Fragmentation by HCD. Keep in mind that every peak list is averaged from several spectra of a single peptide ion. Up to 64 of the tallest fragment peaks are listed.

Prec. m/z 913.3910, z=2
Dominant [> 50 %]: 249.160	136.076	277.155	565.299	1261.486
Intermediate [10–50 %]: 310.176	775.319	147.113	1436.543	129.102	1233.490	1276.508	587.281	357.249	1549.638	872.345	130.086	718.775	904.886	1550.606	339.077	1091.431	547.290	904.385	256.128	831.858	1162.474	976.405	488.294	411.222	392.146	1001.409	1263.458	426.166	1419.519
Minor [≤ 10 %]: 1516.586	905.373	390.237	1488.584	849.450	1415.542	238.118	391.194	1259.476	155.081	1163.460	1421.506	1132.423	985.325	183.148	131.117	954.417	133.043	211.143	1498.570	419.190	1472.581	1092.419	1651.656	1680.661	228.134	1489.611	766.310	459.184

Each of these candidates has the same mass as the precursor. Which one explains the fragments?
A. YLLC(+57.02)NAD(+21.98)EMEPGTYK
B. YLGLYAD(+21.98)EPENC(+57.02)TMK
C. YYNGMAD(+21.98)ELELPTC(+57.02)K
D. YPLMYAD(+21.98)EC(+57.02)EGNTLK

Candidate A: YLLC(+57.02)NAD(+21.98)EMEPGTYK.

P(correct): 99%
Annotated peaks: y1-H2O+ (129.102); y1-NH3+ (130.086); imm C(cam) (133.043); imm Y (136.076); y1+ (147.113); internal-PG (155.081); internal-PGT-H2O (238.118); a2+ (249.160); internal-PGT (256.128); b2+ (277.155); y2+ (310.176); b3+ (390.237); y3+ (411.222); internal-PGTY (419.190); y5-H2O+ (547.290); y5+ (565.299); y12++ (718.775); y13-H2O++ (766.310); y13++ (775.319); y14++ (831.858); b7+ (872.345); parent-H2O++ (904.385); parent-NH3++ (904.886); parent-NH3++ M+1 (905.373); y8+ (954.417); b8+ (1001.409); y9+ (1091.431); y9+ M+1 (1092.419); b9+ (1132.423); y10+ (1162.474); y10+ M+1 (1163.460); a10+ (1233.490); y11-NH3+ (1259.476); b10+ (1261.486); y11+ (1276.508); b12+ (1415.542); y12-NH3+ (1419.519); y12+ (1436.543); b13-H2O+ (1498.570); b13+ (1516.586); y13+ (1549.638)